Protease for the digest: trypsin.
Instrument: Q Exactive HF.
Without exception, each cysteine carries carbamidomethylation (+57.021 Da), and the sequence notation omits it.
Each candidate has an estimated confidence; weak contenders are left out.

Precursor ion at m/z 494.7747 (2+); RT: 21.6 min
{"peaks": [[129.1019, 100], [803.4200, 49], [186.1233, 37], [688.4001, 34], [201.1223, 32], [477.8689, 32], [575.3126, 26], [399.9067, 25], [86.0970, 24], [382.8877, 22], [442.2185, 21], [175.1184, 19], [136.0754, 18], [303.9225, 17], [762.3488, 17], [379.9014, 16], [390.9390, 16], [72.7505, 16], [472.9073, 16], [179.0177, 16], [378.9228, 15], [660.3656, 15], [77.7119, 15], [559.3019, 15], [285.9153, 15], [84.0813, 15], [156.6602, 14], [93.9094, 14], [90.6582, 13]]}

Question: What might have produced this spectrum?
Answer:
1. GKDIETAVR	secure

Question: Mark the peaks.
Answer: immonium K-NH3 at 84.08, immonium L/I at 86.10, y1 at 175.12, b2 at 186.12, y5 at 575.31, y6 at 688.40, y7 at 803.42

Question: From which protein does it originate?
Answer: Iron-sulfur cluster assembly scaffold protein (BATR1942_14255, A0ABM5M0Y0), residues 82 to 90.

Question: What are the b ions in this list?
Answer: b2.

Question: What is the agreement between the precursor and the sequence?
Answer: The calculated m/z comes out at 494.7747, for an error of -0.1 ppm.